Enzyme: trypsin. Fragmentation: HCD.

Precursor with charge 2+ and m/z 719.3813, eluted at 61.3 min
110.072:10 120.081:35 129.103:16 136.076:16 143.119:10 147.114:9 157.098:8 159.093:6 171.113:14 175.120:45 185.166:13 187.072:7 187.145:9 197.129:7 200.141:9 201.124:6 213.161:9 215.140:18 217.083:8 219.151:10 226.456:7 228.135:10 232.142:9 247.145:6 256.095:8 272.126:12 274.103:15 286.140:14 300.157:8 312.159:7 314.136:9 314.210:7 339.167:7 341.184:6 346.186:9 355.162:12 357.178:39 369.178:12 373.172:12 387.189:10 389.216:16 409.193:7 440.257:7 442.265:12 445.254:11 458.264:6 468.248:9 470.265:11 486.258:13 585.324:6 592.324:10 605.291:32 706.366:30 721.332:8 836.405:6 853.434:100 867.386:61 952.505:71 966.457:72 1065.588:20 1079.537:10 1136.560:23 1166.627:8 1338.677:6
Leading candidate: VGDTLVFNFVNGR 99%
Calculated monoisotopic mass: 1436.7412 Da
Precursor mass error: +4.7 ppm
Explained intensity: 55%
Observed mass: 1436.748 Da
Order not fixed by the main ion series: none
Fragment annotation:
853.434 → y7
952.505 → y8
175.120 → y1
120.081 → imm F
706.366 → y6
1065.588 → y9
215.140 → TL internal
129.103 → a2
274.103 → GDT internal
185.166 → LV-28 internal
486.258 → b5
272.126 → b3
373.172 → b4
355.162 → b4-18
445.254 → y4
387.189 → GDTL internal
219.151 → VF-28 internal
592.324 → y5
213.161 → LV internal
232.142 → y2
468.248 → b5-18
346.186 → y3
187.145 → TL-28 internal
256.095 → GDT-18 internal
1166.627 → y10
217.083 → DT internal
157.098 → b2
197.129 → TL-18 internal
314.210 → TLV internal
836.405 → y7-17
458.264 → a5
1338.677 → y12
585.324 → b6
247.145 → VF internal
Apparently also in the isolation window: ADLGIVFDTDVDR/2 at m/z 718.36, with b2 187.072, b3 300.157, b4 357.178, y3 389.216, b5 470.265, y5 605.291, y7 867.386, y8 966.457, y9 1079.537, y10 1136.560